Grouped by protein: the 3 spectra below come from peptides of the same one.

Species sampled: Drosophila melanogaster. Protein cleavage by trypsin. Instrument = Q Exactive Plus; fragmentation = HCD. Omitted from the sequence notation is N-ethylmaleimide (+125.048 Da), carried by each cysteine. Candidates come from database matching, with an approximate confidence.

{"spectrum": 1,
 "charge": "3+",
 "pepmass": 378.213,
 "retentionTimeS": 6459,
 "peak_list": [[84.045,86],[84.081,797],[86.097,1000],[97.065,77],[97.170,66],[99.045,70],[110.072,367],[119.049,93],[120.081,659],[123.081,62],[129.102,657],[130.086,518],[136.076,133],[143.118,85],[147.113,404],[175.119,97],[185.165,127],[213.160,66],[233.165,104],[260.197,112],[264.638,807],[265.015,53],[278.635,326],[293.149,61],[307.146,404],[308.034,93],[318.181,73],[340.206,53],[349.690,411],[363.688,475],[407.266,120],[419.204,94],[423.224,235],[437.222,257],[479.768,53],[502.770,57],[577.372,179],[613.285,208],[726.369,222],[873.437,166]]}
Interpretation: DRFHGLFLK
Certainty: high
Ion assignments:
  147.11 y1+
  260.20 y2+
  407.27 y3+
  577.37 y5+
  419.20 b3+
  278.64 b4++
  613.29 b5+
  307.15 b5++
  726.37 b6+
  363.69 b6++
  873.44 b7+
  437.22 b7++
  129.10 y1-H2O+
  130.09 y1-NH3+
  318.18 int(GLF)
  84.08 Imm-K-NH3
  86.10 Imm-L/I
  110.07 Imm-H
  120.08 Imm-F

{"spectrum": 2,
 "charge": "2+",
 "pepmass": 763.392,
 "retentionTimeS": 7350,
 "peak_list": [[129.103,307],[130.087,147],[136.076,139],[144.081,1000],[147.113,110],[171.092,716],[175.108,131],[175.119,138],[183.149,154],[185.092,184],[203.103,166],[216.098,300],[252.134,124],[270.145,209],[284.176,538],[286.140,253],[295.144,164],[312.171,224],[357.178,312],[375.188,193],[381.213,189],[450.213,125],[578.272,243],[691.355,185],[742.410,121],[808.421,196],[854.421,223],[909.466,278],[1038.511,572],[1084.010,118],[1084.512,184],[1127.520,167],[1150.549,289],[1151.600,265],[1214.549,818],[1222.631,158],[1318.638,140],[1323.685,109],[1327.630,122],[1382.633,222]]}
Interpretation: TTTAIETGQEIFSK
Certainty: high
Ion assignments:
  147.11 y1+
  381.21 y3+
  808.42 y7+
  909.47 y8+
  1038.51 y9+
  1151.60 y10+
  1222.63 y11+
  1323.69 y12+
  203.10 b2+
  375.19 b4+
  129.10 y1-H2O+
  130.09 y1-NH3+
  185.09 b2-H2O+
  286.14 b3-H2O+
  357.18 b4-H2O+
  175.11 a2+

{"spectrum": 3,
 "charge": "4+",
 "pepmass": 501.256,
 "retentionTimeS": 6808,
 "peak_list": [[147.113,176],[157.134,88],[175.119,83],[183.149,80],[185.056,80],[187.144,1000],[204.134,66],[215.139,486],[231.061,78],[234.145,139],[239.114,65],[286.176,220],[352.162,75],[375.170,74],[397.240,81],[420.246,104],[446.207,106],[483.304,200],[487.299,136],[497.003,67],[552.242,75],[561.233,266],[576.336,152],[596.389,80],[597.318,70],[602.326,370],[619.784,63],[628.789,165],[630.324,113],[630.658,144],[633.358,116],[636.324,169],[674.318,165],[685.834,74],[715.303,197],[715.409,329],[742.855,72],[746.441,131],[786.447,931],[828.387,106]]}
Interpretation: [Acetyl]-ATHAEKEFYHLNVSVSK
Certainty: high
Ion assignments:
  147.11 y1+
  234.15 y2+
  420.25 y4+
  633.36 y6+
  746.44 y7+
  597.32 y10++
  630.32 y16+++
  352.16 b3+
  552.24 b5+
  628.79 b10++
  619.78 b10-H2O++
  497.00 parent-NH3++++
  630.66 y16+++ isotope
Probable co-eluting peptide: DDERAQLLDACK/3 at m/z 501.24, with b2+ 231.06, y2+ 375.17, y3+ 446.21, y4+ 561.23, y5+ 674.32, b6+ 715.30, b7+ 828.39

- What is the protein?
  Huntingtin interacting protein 1 (Hip1, Q8MQJ8).

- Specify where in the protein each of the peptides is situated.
  ATHAEKEFYHLNVSVSK (2-18), DRFHGLFLK (232-240), TTTAIETGQEIFSK (819-832).

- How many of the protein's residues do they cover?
  They cover 4% of the protein, 40 of its 1124 residues.